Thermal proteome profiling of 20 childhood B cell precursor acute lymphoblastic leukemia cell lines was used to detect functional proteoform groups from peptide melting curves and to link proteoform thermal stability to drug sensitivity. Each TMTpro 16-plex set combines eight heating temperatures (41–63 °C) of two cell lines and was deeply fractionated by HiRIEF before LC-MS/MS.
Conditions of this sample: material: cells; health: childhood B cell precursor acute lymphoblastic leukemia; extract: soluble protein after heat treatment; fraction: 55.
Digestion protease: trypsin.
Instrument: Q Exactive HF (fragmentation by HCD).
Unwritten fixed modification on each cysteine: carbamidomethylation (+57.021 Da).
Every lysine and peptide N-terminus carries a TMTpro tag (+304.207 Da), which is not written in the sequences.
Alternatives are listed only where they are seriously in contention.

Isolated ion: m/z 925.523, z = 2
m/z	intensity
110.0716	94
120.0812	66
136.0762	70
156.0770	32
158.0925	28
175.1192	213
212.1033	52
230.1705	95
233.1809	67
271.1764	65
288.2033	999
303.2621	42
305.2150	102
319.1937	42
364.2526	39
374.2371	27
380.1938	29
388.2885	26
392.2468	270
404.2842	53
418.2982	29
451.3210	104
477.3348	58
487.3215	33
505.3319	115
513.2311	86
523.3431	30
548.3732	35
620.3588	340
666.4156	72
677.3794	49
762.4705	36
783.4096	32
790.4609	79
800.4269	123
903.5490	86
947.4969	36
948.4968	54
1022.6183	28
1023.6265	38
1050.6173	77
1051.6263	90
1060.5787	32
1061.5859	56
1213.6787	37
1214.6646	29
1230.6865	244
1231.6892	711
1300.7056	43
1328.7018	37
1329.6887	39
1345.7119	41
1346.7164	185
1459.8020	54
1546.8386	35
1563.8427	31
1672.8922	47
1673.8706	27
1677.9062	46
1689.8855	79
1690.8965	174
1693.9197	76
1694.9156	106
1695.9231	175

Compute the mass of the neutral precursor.
Result 1849.031 Da; calc: (m/z − 1.00728) × 2.

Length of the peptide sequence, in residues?
15 amino acid residues.

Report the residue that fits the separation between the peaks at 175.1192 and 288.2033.
A difference of 113.0841 is observed; it matches leucine or isoleucine (L/I), residue mass 113.0841.

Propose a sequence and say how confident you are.
SIN(+0.98)GILFPGGSVDLR - 99%

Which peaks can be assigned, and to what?
120.0812 = imm(F), 158.0925 = y1-NH3+, 175.1192 = y1+, 212.1033 = int PGG, 271.1764 = y2-NH3+, 288.2033 = y2+, 305.2150 = tag ion, 364.2526 = a1+, 392.2468 = b1+, 477.3348 = a2+, 487.3215 = b2-H2O+, 505.3319 = b2+, 513.2311 = int PGGSVD, 620.3588 = b3+, 677.3794 = b4+, 762.4705 = a5+, 790.4609 = b5+, 800.4269 = y8+, 903.5490 = b6+, 947.4969 = y9+, 1022.6183 = a7+, 1050.6173 = b7+, 1051.6263 = b7+ 13C, 1060.5787 = y10+, 1230.6865 = y12+, 1345.7119 = y13+

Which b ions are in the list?
b1, b2, b3, b4, b5, b6 and b7.

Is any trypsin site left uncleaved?
The peptide contains none.

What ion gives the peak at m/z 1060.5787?
m/z 1060.5787 is due to y10+, that is, the last 10 residues (LFPGGSVDLR), charge 1+.